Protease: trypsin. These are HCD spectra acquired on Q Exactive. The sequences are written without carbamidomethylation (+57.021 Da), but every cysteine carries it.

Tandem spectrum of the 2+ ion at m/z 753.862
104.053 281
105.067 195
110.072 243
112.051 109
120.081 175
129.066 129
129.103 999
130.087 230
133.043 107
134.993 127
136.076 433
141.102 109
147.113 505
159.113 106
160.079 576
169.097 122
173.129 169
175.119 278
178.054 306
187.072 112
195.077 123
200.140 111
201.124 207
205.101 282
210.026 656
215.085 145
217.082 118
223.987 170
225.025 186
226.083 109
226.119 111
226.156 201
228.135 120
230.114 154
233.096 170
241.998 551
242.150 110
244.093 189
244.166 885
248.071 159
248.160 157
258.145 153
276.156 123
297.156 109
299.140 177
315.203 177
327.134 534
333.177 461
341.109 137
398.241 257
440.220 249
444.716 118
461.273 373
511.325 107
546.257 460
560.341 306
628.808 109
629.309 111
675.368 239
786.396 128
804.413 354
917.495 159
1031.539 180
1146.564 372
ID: MTQDNLEDVKGEK (firm)
Molecular formula: C61H103N17O25S | Bonds covered: 11 of 12 | Observed mass: 1505.709 Da | Order taken from the database: M1-T2
Peak assignments: 104.053 M immonium | 129.103 y1-H2O | 130.087 y1-NH3 | 147.113 y1 | 205.101 a2 | 215.085 b2-H2O | 233.096 b2 | 258.145 y2-H2O | 276.156 y2 | 333.177 y3 | 461.273 y4 | 560.341 y5 | 628.808 y11-H2O^2 | 629.309 y11-NH3^2 | 675.368 y6 | 786.396 y7-H2O | 804.413 y7 | 917.495 y8 | 1031.539 y9 | 1146.564 y10